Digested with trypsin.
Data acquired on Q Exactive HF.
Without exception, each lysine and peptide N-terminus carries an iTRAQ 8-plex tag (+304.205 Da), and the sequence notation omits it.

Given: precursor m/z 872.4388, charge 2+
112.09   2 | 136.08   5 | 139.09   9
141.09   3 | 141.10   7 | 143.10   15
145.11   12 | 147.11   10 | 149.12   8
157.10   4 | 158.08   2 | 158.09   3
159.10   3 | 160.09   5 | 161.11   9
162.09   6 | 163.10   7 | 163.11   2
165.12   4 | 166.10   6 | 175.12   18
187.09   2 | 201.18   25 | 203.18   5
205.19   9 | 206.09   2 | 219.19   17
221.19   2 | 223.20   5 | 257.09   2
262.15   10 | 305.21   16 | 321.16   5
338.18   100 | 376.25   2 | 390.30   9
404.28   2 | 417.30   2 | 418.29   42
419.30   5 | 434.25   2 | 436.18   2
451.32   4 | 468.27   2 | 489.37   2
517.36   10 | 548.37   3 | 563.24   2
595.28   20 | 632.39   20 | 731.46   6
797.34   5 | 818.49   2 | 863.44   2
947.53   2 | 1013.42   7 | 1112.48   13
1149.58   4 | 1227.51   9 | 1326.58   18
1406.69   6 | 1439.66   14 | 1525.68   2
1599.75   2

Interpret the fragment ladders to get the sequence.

A neutral mass of 1742.863 Da follows from the precursor at m/z 872.4388 with charge 2+.

y series (read from the C-terminus; start 19.018, water plus a proton):
y1 175.12: +156.10 = R
y2 338.18: +163.06 = Y
y ion 595.28: +257.10 = a gap, perhaps A + W, or E + Q
y ion 797.34: +202.06 = a gap, perhaps A + M, or C + V, or D + S
y ion 1013.42: +216.08 = a gap, perhaps C + L/I, or D + T, or E + S
y ion 1112.48: +99.06 = V
y ion 1227.51: +115.03 = D
y ion 1326.58: +99.07 = V
Last y ion to whole peptide (MH+): 417.29 = L/I with the terminal +304.21

Beginning at a proton (1.007), read the b ions from the N-terminus:
b1 418.29: +417.28 = L/I with the terminal +304.21
b2 517.36: +99.07 = V
b3 632.39: +115.03 = D
b4 731.46: +99.07 = V
b5 818.49: +87.03 = S
b6 947.53: +129.04 = E
b8 1149.58: +202.05 = a gap, perhaps D + S
b ion 1406.69: +257.11 = a gap, perhaps A + W, or E + Q
Last b ion to whole peptide (MH+, less water): 319.17 = a gap, perhaps R + Y

From these steps alone: LVDVSE[gap 202.05][gap 257.11]YR. L stands for leucine or isoleucine, which have the same mass.

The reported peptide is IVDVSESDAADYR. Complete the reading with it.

The gap of 202.05 is SD, calculated 202.059.
The gap of 257.11 is AAD, calculated 257.101.
Total: 1742.863 Da calculated, 1742.863 Da from the precursor.

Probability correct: 99%
Peaks accounted for:
| m/z | ion |
|---|---|
| 112.09 | imm. R-NH3 |
| 136.08 | imm. Y |
| 158.09 | y1-NH3 |
| 175.12 | y1 |
| 321.16 | y2-NH3 |
| 338.18 | y2 |
| 390.30 | a1 |
| 418.29 | b1 |
| 436.18 | y3-NH3 |
| 489.37 | a2 |
| 517.36 | b2 |
| 595.28 | y5 |
| 632.39 | b3 |
| 731.46 | b4 |
| 797.34 | y7 |
| 818.49 | b5 |
| 863.44 | parent-H2O 2+ |
| 947.53 | b6 |
| 1013.42 | y9 |
| 1112.48 | y10 |
| 1149.58 | b8 |
| 1227.51 | y11 |
| 1326.58 | y12 |
| 1406.69 | b11 |